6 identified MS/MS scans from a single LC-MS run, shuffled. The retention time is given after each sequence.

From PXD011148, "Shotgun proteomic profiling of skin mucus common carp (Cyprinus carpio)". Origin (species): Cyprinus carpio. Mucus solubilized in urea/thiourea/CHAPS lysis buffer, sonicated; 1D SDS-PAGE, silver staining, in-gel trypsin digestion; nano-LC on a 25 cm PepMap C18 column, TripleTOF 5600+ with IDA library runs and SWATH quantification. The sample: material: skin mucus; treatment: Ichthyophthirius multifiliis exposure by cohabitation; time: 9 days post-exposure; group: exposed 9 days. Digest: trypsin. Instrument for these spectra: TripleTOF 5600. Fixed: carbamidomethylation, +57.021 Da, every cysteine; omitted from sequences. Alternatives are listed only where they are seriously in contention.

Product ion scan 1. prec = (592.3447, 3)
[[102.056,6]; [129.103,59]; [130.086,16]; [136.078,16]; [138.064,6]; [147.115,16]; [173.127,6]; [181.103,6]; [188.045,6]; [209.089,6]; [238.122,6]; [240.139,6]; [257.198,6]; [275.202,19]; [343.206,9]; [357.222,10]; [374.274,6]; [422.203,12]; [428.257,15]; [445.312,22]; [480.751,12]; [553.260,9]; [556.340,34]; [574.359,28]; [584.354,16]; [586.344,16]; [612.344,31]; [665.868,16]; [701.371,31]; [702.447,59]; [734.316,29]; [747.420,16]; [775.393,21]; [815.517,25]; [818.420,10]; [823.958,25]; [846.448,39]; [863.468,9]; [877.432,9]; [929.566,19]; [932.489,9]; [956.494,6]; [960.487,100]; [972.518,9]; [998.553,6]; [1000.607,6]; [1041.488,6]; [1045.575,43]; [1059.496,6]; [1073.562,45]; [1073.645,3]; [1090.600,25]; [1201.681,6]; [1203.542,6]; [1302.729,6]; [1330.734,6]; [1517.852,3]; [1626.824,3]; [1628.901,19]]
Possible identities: {"LSRPASYANIKEAVKK": "99%"}
Peak annotations: {"960.487": "b9+", "129.103": "y1-H2O+", "702.447": "y6+", "1073.562": "b10+", "1045.575": "a10+", "846.448": "b8+", "556.340": "y5-H2O+", "701.371": "b13++", "612.344": "b6+", "574.359": "y5+", "445.312": "y4+", "929.566": "y8+", "1628.901": "b15+", "130.086": "y1-NH3+", "136.078": "Y immonium", "147.115": "y1+", "584.354": "a6+", "586.344": "precursor-H2O+++", "665.868": "b12++", "480.751": "b9++", "357.222": "b3+", "932.489": "a9+", "102.056": "E immonium", "173.127": "a2+", "257.198": "y2-H2O+", "374.274": "y3+", "1000.607": "y9+", "1201.681": "b11+", "1330.734": "b12+"}
Retention time: 20.0 min

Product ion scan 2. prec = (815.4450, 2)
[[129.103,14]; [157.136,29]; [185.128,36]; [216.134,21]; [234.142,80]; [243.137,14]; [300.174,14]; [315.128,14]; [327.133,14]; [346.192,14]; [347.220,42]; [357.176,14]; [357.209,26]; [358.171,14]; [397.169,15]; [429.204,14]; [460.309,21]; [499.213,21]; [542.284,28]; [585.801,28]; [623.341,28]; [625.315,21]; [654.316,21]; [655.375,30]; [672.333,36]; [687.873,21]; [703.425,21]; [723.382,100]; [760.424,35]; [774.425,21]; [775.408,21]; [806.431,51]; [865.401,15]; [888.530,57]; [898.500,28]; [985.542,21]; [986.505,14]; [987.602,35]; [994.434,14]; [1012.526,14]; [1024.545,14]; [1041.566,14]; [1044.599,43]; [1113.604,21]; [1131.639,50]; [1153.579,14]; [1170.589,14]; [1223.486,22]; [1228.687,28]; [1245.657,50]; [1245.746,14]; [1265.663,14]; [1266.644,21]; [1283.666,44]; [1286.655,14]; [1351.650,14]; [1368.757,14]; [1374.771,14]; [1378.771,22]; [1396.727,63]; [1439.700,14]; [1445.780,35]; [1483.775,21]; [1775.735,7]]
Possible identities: {"ALAENSGVKGNELISK": "99%"}
Peak annotations: {"723.382": "y14++", "234.142": "y2+", "1396.727": "b14+", "888.530": "y8+", "806.431": "precursor-H2O++", "1131.639": "y11+", "1245.657": "y12+", "1283.666": "b13+", "1044.599": "y10+", "185.128": "b2+", "760.424": "y7+", "987.602": "y9+", "1445.780": "y14+", "157.136": "a2+", "623.341": "y12++", "585.801": "b12++", "687.873": "y13++", "216.134": "y2-H2O+", "460.309": "y4+", "1113.604": "y11-H2O+", "1266.644": "b13-NH3+", "1483.775": "b15+", "129.103": "y1-H2O+", "315.128": "int. AEN", "357.176": "int. NEL", "358.171": "int. NSGV", "1170.589": "b12+", "1265.663": "b13-H2O+", "1368.757": "a14+"}
Retention time: 21.6 min

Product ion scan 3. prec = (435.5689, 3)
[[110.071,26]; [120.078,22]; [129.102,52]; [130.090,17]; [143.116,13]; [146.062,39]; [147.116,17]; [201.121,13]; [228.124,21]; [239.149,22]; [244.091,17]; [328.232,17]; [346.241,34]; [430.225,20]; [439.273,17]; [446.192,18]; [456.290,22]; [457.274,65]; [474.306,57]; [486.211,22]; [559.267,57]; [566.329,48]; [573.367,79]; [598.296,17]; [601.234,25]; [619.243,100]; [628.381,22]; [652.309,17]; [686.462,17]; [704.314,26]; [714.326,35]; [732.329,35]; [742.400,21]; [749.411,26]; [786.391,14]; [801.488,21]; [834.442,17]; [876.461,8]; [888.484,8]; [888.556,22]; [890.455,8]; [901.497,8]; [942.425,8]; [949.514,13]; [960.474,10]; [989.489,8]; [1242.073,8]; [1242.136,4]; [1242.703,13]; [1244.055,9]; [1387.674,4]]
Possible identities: {"[Acetyl]-MDKSDLVQKAK": "99%"}
Peak annotations: {"619.243": "b5+", "457.274": "y4-NH3+", "474.306": "y4+", "129.102": "y1-H2O+", "566.329": "y10++", "146.062": "a1+", "714.326": "b6-H2O+", "732.329": "b6+", "601.234": "b5-H2O+", "486.211": "b4-H2O+", "801.488": "y7+", "446.192": "int. DKSD", "130.090": "y1-NH3+", "147.116": "y1+", "686.462": "y6+", "201.121": "y2-NH3+", "942.425": "b8-NH3+"}
Retention time: 17.5 min

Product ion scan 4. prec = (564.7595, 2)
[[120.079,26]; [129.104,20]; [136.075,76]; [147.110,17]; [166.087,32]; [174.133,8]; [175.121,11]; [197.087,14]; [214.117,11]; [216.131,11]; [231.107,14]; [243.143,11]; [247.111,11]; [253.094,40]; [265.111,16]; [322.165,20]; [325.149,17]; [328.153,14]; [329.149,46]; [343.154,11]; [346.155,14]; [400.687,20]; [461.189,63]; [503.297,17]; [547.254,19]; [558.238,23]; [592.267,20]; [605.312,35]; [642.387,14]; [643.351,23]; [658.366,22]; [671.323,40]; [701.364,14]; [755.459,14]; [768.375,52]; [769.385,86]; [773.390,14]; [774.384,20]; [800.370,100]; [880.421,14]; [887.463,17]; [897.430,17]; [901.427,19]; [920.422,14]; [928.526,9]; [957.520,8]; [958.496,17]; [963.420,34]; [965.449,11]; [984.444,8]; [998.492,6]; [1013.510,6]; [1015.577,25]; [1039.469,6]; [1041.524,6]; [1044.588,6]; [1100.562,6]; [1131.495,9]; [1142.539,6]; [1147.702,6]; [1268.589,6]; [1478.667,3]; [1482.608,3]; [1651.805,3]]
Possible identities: {"AHHDPIEYF": "99%"}
Peak annotations: {"800.370": "b7+", "136.075": "Y immonium", "461.189": "b4+", "329.149": "y2+", "671.323": "b6+", "963.420": "b8+", "166.087": "y1+", "120.079": "F immonium", "558.238": "b5+", "400.687": "b7++", "328.153": "b3-H2O+", "920.422": "y7+", "346.155": "b3+", "1039.469": "y8-H2O+"}
Retention time: 32.5 min

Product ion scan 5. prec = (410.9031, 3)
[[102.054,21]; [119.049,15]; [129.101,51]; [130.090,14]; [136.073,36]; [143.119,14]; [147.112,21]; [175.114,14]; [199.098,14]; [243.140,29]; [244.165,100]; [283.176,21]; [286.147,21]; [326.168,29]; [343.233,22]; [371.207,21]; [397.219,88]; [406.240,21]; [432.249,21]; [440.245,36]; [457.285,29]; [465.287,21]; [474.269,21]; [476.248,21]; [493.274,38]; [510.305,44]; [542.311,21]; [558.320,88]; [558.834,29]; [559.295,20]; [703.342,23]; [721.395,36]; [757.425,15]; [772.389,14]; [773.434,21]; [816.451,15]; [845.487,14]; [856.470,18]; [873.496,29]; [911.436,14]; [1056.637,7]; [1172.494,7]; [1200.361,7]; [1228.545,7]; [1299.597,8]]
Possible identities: {"NKPGIYTNVPK": "90%"}
Peak annotations: {"244.165": "y2+", "558.320": "y5+", "397.219": "b4+", "129.101": "y1-H2O+", "510.305": "b5+", "493.274": "b5-NH3+", "136.073": "Y immonium", "721.395": "y6+", "440.245": "y4-NH3+", "457.285": "y4+", "558.834": "y10++", "873.496": "y8-H2O+", "343.233": "y3+", "147.112": "y1+", "283.176": "int. KPG", "816.451": "y7-H2O+"}
Retention time: 15.1 min

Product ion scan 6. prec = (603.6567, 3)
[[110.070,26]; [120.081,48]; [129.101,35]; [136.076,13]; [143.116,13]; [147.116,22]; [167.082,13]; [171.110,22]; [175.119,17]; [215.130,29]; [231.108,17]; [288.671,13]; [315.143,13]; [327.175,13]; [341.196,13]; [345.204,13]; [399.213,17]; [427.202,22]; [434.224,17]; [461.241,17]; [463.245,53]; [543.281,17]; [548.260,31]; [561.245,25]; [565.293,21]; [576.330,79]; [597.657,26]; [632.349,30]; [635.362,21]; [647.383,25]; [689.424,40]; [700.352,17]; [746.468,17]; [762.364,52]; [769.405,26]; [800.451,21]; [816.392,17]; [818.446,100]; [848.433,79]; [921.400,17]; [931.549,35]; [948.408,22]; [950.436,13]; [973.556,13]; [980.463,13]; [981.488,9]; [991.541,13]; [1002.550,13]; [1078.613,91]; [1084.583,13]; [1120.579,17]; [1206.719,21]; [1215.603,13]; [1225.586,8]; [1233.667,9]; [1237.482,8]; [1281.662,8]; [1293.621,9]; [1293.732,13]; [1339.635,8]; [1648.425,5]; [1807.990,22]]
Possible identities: {"LGTDESKFIEILCKR": "99%"}
Peak annotations: {"818.446": "y6+", "1078.613": "y8+", "576.330": "y4+", "848.433": "y14++", "463.245": "y3+", "120.081": "F immonium", "689.424": "y5+", "931.549": "y7+", "597.657": "precursor-H2O+++", "769.405": "y12++", "647.383": "y10++", "171.110": "b2+", "800.451": "y6-H2O+", "1206.719": "y9+", "175.119": "y1+", "1293.732": "y10+", "288.671": "y4++", "143.116": "a2+", "345.204": "y5++", "1215.603": "b11-H2O+"}
Retention time: 55.4 min